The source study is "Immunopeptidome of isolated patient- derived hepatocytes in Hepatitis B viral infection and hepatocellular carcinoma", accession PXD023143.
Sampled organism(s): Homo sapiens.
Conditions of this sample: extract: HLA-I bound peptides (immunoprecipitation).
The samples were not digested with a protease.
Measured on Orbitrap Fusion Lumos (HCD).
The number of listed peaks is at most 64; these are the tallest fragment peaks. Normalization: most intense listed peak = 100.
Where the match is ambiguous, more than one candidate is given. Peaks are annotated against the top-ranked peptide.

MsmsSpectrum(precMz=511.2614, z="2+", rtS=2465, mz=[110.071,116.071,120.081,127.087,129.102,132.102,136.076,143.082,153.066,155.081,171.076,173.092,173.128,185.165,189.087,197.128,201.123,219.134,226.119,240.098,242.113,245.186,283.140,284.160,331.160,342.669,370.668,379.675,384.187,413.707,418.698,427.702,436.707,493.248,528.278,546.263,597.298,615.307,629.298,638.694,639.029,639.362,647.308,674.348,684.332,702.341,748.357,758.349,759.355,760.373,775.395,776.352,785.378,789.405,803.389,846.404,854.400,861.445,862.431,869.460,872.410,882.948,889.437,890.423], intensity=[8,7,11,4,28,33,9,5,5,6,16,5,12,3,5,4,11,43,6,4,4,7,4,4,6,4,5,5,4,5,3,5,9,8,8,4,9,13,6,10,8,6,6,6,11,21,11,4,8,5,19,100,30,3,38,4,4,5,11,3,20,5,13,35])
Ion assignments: 132.102 is y1; 219.134 is y2; 528.278 is b4; 615.307 is b5; 702.341 is b6; 803.389 is b7; 890.423 is b8; 201.123 is y2-H2O; 597.298 is b5-H2O; 684.332 is b6-H2O; 342.669 is b6-H2O++; 785.378 is b7-H2O; 872.410 is b8-H2O; 436.707 is b8-H2O++; 674.348 is a6; 775.395 is a7; 862.431 is a8
Leading candidate: ERELSSTSL
P(correct): 99%
Close rivals: none
Molecular formula: C41H72N12O18; Error: -0.5 ppm; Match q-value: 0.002; Protein match: A-kinase anchor protein 11 (AKAP11, Q9UKA4); Residues: 1663-1671; Organism: Homo sapiens; Precursor neutral mass: 1020.508 Da